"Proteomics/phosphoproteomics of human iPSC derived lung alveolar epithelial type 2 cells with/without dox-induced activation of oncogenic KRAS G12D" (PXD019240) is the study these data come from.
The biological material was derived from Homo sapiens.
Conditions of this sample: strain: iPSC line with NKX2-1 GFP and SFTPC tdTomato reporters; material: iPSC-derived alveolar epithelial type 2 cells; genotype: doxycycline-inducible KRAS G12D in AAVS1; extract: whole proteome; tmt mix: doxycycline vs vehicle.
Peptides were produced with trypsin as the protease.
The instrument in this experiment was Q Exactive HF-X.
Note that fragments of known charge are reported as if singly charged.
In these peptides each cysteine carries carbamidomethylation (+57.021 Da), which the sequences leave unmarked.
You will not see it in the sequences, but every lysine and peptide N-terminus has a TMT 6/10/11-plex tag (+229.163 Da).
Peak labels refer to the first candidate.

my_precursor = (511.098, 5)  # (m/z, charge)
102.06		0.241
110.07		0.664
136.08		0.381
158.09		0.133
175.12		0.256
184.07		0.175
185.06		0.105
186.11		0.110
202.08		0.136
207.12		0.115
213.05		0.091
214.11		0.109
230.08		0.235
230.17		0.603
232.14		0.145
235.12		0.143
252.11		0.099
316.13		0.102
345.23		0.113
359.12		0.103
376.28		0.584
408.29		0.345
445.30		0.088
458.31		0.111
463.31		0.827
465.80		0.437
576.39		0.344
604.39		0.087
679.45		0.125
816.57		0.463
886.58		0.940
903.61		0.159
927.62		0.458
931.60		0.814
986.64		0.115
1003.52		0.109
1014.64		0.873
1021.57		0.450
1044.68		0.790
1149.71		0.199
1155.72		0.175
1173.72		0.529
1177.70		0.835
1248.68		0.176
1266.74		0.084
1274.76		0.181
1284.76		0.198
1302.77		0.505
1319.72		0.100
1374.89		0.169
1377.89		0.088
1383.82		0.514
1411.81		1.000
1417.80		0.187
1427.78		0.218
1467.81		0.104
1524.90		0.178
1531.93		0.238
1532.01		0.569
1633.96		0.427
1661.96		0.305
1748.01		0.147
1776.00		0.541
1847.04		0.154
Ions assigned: 376.28 = y1 +K; 463.31 = y2 +S; 576.39 = y3 +L; 886.58 = b4; 1014.64 = b5 +Q; 1177.70 = b6 +Y; 1274.76 = b7 +P; 1411.81 = b8 +H; 1524.90 = b9 +L; 1661.96 = b10 +H; 1776.00 = b11 +N; 1847.04 = b12 +A; 445.30 = y2-H2O; 986.64 = a5; 1149.71 = a6; 1383.82 = a8; 1633.96 = a10; 1748.01 = a11; 102.06 = imm E; 110.07 = imm H; 136.08 = imm Y; 230.17 = whole tag
Suggested sequence: KLADQYPHLHNAELSK
P(correct): 0.98
Competing matches: none
Formula: C107[13C]12H190N27[15N]3O31
Cleavages seen: 12 of 15